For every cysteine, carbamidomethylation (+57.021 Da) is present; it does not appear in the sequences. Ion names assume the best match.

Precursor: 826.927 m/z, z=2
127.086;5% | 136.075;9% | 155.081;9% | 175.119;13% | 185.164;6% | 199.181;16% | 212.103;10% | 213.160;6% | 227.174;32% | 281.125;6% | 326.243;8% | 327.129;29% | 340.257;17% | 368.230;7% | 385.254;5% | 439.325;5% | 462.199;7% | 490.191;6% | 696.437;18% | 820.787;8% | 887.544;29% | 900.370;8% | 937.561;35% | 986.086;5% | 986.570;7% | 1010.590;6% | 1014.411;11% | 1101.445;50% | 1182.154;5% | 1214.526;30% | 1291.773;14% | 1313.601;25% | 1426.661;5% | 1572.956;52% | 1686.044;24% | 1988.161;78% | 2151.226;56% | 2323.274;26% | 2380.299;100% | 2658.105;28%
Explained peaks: y1 175.119 | y6 900.370 | y7 1014.411 | y8 1101.445 | y9 1214.526 | y10 1313.601 | y11 1426.661 | b2 227.174 | b3 340.257 | b4 439.325 | a2 199.181 | internal LIV 326.243 | Y immonium 136.075
First choice: LLIVLSNCCYLER
Reliability: 99%
Mods: only the fixed ones
Theoretical neutral mass: 1651.8426 Da
Residues the ladder does not order: C8-E12

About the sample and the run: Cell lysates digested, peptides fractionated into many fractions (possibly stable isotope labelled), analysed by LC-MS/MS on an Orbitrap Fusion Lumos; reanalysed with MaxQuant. Conditions of this sample: material: cells. Peptides were generated by digestion with trypsin. Source instrument: Orbitrap Fusion Lumos.